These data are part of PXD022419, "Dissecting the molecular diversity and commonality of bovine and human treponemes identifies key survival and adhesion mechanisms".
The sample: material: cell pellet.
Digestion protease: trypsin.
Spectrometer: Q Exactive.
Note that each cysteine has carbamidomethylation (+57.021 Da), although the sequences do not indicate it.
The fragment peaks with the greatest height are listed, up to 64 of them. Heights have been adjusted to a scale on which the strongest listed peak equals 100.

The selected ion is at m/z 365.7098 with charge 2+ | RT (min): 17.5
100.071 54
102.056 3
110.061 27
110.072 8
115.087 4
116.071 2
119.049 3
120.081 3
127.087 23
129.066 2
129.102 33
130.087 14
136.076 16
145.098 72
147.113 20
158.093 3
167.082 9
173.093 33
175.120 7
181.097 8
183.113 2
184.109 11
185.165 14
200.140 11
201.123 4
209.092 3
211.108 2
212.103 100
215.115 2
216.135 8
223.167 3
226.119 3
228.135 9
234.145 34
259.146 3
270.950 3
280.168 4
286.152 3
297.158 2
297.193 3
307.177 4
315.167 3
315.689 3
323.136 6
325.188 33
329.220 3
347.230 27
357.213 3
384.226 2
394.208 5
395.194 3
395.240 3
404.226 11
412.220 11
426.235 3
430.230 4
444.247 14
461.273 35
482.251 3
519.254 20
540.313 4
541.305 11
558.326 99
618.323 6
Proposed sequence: TAPKEGK (prob. 75%)
Observed mass: 729.405 Da
Marked peaks: 102.056 (immonium E); 129.102 (y1-H2O); 130.087 (y1-NH3); 145.098 (a2); 147.113 (y1); 173.093 (b2); 297.193 (int(APK)); 315.167 (y3-H2O); 412.220 (int(PKEG)); 426.235 (int(APKE)); 444.247 (y4-NH3); 461.273 (y4); 540.313 (y5-H2O); 541.305 (y5-NH3); 558.326 (y5)